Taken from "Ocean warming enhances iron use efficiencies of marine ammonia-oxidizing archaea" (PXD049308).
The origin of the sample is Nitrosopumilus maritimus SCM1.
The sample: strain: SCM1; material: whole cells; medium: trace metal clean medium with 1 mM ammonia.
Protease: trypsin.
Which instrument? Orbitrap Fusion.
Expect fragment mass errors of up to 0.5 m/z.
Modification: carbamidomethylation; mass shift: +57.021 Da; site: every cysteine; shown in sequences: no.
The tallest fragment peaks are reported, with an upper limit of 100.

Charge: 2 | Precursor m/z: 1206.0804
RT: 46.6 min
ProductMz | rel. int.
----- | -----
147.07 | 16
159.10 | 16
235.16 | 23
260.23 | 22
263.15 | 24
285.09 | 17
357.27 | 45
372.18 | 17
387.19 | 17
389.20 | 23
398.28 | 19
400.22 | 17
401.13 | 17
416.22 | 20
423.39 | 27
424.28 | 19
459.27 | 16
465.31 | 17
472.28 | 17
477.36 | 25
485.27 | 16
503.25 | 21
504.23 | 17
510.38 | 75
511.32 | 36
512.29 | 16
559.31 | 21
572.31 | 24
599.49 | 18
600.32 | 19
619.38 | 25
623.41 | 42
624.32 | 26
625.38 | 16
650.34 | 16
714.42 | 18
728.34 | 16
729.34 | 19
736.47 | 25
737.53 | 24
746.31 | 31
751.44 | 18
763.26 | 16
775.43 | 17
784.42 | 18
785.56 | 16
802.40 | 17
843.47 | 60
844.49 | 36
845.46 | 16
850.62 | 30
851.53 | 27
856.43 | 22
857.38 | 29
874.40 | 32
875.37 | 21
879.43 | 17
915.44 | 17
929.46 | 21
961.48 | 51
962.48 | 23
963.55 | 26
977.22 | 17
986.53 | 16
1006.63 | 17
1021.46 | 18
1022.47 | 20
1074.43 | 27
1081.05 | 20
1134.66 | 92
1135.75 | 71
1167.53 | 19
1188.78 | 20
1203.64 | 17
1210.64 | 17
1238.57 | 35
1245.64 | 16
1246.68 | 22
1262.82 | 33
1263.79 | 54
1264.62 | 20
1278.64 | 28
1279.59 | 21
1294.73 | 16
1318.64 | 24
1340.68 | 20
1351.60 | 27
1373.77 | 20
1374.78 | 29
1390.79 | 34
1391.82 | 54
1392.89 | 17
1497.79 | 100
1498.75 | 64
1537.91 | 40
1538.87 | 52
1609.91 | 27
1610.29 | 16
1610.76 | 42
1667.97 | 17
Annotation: 147.07 = y1; 423.39 = y3; 510.38 = y4; 623.41 = y5; 736.47 = y6; 850.62 = y7; 963.55 = y8; 1134.66 = y10; 1262.82 = y11; 1390.79 = y12; 1537.91 = y13; 503.25 = b5; 746.31 = b7; 874.40 = b8; 1021.46 = b9; 1373.77 = y12-NH3; 357.27 = b4-H2O; 485.27 = b5-H2O; 600.32 = b6-H2O; 728.34 = b7-H2O; 729.34 = b7-NH3; 856.43 = b8-H2O; 857.38 = b8-NH3; 260.23 = y2 or b3; 875.37 = b8 iso1; 1135.75 = y10 iso1
Match: DSGDQDQQFQQGNLNLLSYLK
Estimated confidence: 99%
Mods: none; Elemental formula: C103H159N29O38; Intensity explained: 32%; Bonds covered: 13 of 20; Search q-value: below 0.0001; Taxon: Nitrosopumilus maritimus; Stretches of unproven order: D1-Q5, D6-Q7, G12-N13, Y19-L20